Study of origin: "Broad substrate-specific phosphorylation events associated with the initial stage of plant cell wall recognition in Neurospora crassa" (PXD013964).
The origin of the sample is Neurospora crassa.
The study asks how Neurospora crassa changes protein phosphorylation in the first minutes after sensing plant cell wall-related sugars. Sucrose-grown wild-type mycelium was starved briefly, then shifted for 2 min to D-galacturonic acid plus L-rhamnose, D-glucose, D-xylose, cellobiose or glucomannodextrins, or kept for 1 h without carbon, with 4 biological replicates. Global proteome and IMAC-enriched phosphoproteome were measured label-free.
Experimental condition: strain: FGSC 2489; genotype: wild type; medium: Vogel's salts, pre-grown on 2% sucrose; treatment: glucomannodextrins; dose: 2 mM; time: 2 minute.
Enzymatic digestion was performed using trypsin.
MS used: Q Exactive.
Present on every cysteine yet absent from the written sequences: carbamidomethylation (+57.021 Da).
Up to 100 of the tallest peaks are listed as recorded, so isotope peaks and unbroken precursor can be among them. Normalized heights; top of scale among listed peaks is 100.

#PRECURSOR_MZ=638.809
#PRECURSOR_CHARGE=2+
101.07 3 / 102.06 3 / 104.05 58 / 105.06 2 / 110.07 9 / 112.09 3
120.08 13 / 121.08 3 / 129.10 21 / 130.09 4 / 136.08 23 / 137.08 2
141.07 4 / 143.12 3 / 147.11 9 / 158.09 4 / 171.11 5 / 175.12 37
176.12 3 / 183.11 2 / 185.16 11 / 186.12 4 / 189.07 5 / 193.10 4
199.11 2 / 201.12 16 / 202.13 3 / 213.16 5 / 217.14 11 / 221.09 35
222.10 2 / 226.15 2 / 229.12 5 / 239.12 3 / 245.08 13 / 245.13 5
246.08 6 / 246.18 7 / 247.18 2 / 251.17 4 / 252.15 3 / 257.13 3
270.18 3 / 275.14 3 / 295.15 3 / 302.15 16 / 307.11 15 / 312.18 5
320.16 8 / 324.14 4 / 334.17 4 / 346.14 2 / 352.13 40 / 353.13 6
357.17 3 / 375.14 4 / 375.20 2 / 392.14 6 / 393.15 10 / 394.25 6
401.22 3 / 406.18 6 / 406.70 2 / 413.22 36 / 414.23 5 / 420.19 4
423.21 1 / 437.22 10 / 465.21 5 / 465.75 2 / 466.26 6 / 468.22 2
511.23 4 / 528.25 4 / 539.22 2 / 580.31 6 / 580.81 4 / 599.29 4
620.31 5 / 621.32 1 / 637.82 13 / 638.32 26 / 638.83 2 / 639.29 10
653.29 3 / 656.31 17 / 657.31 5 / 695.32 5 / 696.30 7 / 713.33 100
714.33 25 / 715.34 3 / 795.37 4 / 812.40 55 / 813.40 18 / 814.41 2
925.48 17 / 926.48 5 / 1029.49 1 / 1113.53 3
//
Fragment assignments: 175.12 (y1), 312.18 (y2), 413.22 (y3), 528.25 (y4), 599.29 (y5), 656.31 (y6), 713.33 (y7), 357.17 (y7²⁺), 812.40 (y8), 406.70 (y8²⁺), 925.48 (y9), 221.09 (b2), 352.13 (b3), 465.21 (b4), 158.09 (y1-NH3), 295.15 (y2-NH3), 511.23 (y4-NH3), 695.32 (y7-H2O), 696.30 (y7-NH3), 795.37 (y8-NH3), 193.10 (a2), 324.14 (a3), 437.22 (a4), 185.16 (LV-CO internal), 189.07 (GM internal), 213.16 (LV internal), 217.14 (ML-CO internal), 239.12 (TH internal), 245.13 (ML internal), 270.18 (LVG internal), 302.15 (GML internal), 401.22 (GMLV internal), 104.05 (imm. M), 110.07 (imm. H), 112.09 (imm. R-NH3), 136.08 (imm. Y), 105.06 (imm. M iso1), 137.08 (imm. Y iso1), 176.12 (y1 iso1), 222.10 (b2 iso1), 353.13 (b3 iso1), 414.23 (y3 iso1), 657.31 (y6 iso1), 714.33 (y7 iso1), 715.34 (y7 iso2), 813.40 (y8 iso1), 814.41 (y8 iso2), 926.48 (y9 iso1)
Call: YGMLVGGADTHR (very high, 99%)
Chemical formula: C54H85N17O17S; Calculated monoisotopic mass: 1275.6030 Da; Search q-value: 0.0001; Residues whose order the peaks leave open: Y1-G2